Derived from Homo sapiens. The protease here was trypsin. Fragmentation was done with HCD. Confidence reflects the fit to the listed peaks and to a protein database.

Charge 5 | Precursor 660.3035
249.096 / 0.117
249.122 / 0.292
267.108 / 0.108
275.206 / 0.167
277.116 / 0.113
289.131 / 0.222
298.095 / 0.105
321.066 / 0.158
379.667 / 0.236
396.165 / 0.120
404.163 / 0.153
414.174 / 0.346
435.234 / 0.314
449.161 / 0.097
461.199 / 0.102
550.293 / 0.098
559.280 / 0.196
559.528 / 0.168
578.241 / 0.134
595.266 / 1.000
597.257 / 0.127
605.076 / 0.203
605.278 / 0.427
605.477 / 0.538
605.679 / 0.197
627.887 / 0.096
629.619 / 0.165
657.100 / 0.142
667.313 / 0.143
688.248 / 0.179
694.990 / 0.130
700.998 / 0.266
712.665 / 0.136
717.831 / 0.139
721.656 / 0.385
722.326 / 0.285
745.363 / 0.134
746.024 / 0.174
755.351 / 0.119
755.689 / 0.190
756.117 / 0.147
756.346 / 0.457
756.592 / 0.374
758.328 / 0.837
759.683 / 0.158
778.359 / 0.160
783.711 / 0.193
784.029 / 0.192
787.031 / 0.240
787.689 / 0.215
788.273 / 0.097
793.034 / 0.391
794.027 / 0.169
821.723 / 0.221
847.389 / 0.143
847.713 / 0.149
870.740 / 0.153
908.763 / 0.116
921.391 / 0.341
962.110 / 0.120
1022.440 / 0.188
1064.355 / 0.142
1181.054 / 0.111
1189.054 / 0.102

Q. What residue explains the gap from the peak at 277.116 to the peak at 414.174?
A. A gap of 137.058 fits histidine (H), residue mass 137.059.

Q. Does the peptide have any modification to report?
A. Yes, record carbamidomethylation on C4, carbamidomethylation on C22 and carbamidomethylation on C23.

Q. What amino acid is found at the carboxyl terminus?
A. That is lysine (K).

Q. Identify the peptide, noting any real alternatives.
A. FEHC[Carbamidomethyl]NFNDVTTRLRENELTYYC[Carbamidomethyl]C[Carbamidomethyl]KK (prob. 99%)

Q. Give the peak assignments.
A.
mz,ion
249.096,int EH-H2O
249.122,a_2
267.108,int EH
275.206,y_2
277.116,b_2
289.131,int C[Carbamidomethyl]K
298.095,int HC[Carbamidomethyl]
321.066,int C[Carbamidomethyl]C[Carbamidomethyl]
379.667,y_5^2+
396.165,b_3-H2O
414.174,b_3
435.234,y_3
449.161,int C[Carbamidomethyl]C[Carbamidomethyl]K
461.199,y_6^2+
578.241,y_4-NH3
595.266,y_4
605.076,y_23^5+
605.278,y_23^5+ 13C
605.477,y_23^5+ 13C2
605.679,y_23^5+ 13C3
688.248,b_5
721.656,b_17^3+
745.363,y_17^3+
758.328,y_5
783.711,y_18^3+
793.034,b_19^3+
821.723,y_19^3+
847.389,b_20^3+
870.740,y_20^3+
908.763,y_21^3+
921.391,y_6
962.110,y_22^3+
1022.440,y_7
1189.054,b_19^2+